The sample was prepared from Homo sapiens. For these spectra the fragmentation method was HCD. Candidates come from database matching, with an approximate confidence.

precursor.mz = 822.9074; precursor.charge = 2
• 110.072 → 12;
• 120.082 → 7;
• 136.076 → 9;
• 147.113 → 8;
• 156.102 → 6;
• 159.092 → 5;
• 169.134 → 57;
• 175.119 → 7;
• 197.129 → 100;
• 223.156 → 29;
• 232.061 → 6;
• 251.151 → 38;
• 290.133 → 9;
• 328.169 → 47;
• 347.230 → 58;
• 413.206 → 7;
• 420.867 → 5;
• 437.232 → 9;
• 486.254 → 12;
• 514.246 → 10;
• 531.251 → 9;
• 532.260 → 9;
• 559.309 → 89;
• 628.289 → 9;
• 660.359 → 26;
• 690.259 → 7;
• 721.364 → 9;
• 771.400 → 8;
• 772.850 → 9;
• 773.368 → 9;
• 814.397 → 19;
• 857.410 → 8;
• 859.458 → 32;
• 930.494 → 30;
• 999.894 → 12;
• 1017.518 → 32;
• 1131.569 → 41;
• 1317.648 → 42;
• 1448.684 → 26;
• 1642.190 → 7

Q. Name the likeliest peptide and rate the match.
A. PVMWNSAAQ[Deamidated]TPDKKA
Confidence: 99%

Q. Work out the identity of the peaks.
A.
* 159.092 = W immonium
* 169.134 = a(2)
* 197.129 = b(2)
* 328.169 = b(3)
* 486.254 = a(4)
* 514.246 = b(4)
* 628.289 = b(5)
* 771.400 = y(7)-NH3
* 814.397 = precursor-NH3^2+
* 857.410 = b(8)
* 859.458 = y(8)
* 930.494 = y(9)
* 1017.518 = y(10)
* 1131.569 = y(11)
* 1317.648 = y(12)
* 1448.684 = y(13)